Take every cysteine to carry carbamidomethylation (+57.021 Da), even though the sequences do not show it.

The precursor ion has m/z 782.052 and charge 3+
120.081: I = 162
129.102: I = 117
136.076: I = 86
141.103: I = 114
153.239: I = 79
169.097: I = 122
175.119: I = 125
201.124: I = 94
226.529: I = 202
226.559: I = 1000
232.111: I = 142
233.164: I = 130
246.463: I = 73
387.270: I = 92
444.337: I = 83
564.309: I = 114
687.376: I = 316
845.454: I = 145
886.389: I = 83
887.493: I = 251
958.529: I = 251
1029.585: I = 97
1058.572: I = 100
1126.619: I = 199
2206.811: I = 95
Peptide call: LFDPSDAAAQSDPAASINADLVR
Certainty: 0.90
Could also be: none close
Modified residues: none
Calculated monoisotopic mass: 2343.1343 Da
Matched intensity: 36%
Backbone bonds with an ion: 6 of 22
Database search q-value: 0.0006
Protein: Transcription factor (FOMPIDRAFT_1038218, S8DUM3)
Precursor neutral mass: 2343.134 Da
Stretches of unproven order: L1-D12, P13-A14, S16-I17, N18-D20, L21-V22
Fragment annotation: 120.081 is imm F; 175.119 is y1; 233.164 is a2; 387.270 is y3; 687.376 is y6; 887.493 is y8; 958.529 is y9; 1126.619 is y11

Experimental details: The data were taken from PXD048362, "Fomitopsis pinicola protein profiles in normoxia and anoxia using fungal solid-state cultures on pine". Organism: Fomitopsis pinicola. The protease used was trypsin. The mass spectrometer used for acquisition was Orbitrap Exploris 480.